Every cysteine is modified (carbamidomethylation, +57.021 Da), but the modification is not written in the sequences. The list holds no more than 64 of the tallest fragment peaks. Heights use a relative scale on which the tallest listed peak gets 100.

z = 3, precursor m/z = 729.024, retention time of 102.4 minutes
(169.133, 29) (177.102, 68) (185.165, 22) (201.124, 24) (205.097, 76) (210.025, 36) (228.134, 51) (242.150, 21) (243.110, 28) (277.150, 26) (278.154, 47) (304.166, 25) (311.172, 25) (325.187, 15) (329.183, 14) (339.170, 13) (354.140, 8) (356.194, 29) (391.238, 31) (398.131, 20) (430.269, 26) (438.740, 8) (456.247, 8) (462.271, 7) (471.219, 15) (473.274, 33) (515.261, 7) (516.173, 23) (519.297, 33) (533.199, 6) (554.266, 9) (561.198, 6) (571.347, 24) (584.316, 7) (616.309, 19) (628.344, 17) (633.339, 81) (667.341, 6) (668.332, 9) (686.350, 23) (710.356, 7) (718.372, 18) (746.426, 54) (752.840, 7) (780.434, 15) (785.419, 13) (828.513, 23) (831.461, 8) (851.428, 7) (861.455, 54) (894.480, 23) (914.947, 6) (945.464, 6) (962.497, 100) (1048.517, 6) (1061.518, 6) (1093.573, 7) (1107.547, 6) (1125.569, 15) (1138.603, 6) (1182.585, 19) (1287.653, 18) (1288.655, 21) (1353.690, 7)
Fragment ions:
  278.154 y2 +MK
  391.238 y3 +L
  462.271 y4 +A
  519.297 y5 +G
  633.339 y6 +N
  746.426 y7 +I
  861.455 y8 +D
  962.497 y9 +T
  1125.569 y10 +Y
  1182.585 y11 +G
  205.097 b2 +GF
  304.166 b3 +V
  616.309 y6-NH3
  945.464 y9-NH3
  1107.547 y10-H2O
  515.261 b5-H2O
  628.344 b6-H2O
  177.102 a2
  228.134 internal VQ
  242.150 internal IQ
  243.110 internal NGA
  311.172 internal VQT-H2O
  329.183 internal VQT
  356.194 internal INGA
  471.219 internal IQDN
Proposed peptide: GFVQTIQDNGYTDINGALMK
Match confidence: 99%
Modified residues: none | Molecular formula: C95H149N25O32S | Calculated mass: 2184.0521 Da | Intensity explained: 59% | Protein match: Inter-alpha-trypsin inhibitor heavy chain H3 (LOC106565822, A0A1S3LD30)

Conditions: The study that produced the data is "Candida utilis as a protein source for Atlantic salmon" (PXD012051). The origin of the sample is Salmo salar. Sample details: material: blood plasma. Peptides were produced with trypsin as the protease. Source instrument: Q Exactive.